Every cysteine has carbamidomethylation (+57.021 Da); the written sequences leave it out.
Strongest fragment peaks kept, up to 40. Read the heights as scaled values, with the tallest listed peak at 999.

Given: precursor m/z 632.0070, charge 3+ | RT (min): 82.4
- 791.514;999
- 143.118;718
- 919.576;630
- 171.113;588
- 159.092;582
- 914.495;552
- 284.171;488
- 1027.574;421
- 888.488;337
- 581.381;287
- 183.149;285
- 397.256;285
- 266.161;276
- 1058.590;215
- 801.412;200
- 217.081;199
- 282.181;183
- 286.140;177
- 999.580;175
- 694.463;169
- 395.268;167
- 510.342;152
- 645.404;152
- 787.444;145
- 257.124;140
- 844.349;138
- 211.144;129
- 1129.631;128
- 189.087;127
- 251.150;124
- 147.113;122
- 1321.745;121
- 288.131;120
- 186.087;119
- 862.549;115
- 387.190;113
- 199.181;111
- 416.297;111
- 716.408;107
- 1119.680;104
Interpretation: VADTWSDSLGAPLAIIHK (confidence 0.99)
PTMs: none | Intensity explained: 72% | Backbone bonds with an ion: 14 of 17 | Order not shown by the fragments: V1-A2, S6-D7, S8-L9
Peak annotations:
| m/z | ion |
|---|---|
| 143.118 | a2 |
| 147.113 | y1 |
| 159.092 | imm. W |
| 171.113 | b2 |
| 183.149 | int(PL-CO) |
| 189.087 | int(DT-CO) |
| 211.144 | int(PL) |
| 217.081 | int(DT) |
| 251.150 | int(IH) |
| 266.161 | y2-H2O |
| 282.181 | int(APL) |
| 284.171 | y2 |
| 286.140 | b3 |
| 387.190 | b4 |
| 395.268 | int(PLAI) |
| 397.256 | y3 |
| 510.342 | y4 |
| 581.381 | y5 |
| 645.404 | int(PLAIIH) |
| 694.463 | y6 |
| 791.514 | y7 |
| 844.349 | b8-H2O |
| 862.549 | y8 |
| 919.576 | y9 |
| 1119.680 | y11 |
| 1321.745 | y13 |

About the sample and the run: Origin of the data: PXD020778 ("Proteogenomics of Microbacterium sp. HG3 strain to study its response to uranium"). Species of origin: Microbacterium sp. Sample details: strain: HG3. For digestion, trypsin was used. Instrument | Q Exactive HF.